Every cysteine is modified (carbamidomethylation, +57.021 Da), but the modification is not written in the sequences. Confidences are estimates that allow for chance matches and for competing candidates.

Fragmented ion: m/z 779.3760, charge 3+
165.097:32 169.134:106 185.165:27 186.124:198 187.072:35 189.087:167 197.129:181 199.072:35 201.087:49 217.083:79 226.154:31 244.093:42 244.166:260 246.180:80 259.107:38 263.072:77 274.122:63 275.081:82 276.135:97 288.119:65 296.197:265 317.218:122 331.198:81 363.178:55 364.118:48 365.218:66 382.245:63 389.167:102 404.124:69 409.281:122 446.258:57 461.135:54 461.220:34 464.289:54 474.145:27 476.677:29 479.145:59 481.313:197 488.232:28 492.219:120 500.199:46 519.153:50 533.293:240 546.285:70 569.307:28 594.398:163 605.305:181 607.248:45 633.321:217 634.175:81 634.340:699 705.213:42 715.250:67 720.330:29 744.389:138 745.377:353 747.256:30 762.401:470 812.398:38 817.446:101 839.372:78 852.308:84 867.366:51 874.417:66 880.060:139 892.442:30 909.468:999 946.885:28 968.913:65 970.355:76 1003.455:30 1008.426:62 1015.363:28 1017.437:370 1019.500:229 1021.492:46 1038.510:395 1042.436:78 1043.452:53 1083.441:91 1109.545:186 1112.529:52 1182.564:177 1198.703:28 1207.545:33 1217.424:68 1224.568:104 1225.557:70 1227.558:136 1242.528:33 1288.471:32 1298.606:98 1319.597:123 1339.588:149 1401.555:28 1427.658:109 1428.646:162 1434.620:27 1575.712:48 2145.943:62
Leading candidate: GKPVVICNEDDAEFQTSEAVK
Est. probability: 0.99
Formula: C99H158N26O37S
Calculated mass: 2335.1002 Da
Error: +2.6 ppm
Intensity explained: 60%
Backbone bonds with an ion: 14 of 20
Species: Sordaria macrospora
Measured neutral mass: 2335.106 Da
Order taken from the database: G1-K2, P3-V4, C7-D10, V20-K21
Ions assigned:
m/z 246.18: y2
m/z 317.22: y3
m/z 446.26: y4
m/z 533.29: y5
m/z 634.34: y6
m/z 762.40: y7
m/z 909.47: y8
m/z 1038.51: y9
m/z 1109.55: y10
m/z 1224.57: y11
m/z 186.12: b2
m/z 382.25: b4
m/z 481.31: b5
m/z 594.40: b6
m/z 1112.53: b10
m/z 1227.56: b11
m/z 1298.61: b12
m/z 1427.66: b13
m/z 744.39: y7-H2O
m/z 745.38: y7-NH3
m/z 892.44: y8-NH3
m/z 1021.49: y9-NH3
m/z 1207.55: y11-NH3
m/z 365.22: b4-NH3
m/z 464.29: b5-NH3
m/z 169.13: internal PV-CO
m/z 187.07: internal DA
m/z 189.09: internal TS
m/z 197.13: internal PV
m/z 201.09: internal AE
m/z 226.15: internal KP
m/z 244.09: internal NE
m/z 274.12: internal IC
m/z 275.08: internal CN
m/z 276.14: internal FQ
m/z 288.12: internal SEA
m/z 296.20: internal PVV
m/z 389.17: internal TSEA
m/z 404.12: internal CNE
m/z 409.28: internal PVVI
m/z 474.15: internal NEDD
m/z 519.15: internal CNED
m/z 569.31: internal PVVIC
Probably mixed in: DTM[Oxidation]DPGAHELPGSDNEDHYSDAISGSASPK [z=4] - b2 217.08, y2 244.17, y3 331.20, b3 364.12, b4 479.15, y6 546.29, y7 633.32, y9 817.45, b9 970.36, y11 1019.50, b10 1083.44, y12 1182.56

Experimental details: Biological source: Sordaria macrospora. Sample conditions: strain: R19027 (wild type); genotype: wild type; genome: PRJNA391581; material: mycelium; time: 7 days; medium: BMM liquid medium; method: trypsin digestion, pH 8. Proteins were proteolysed with trypsin.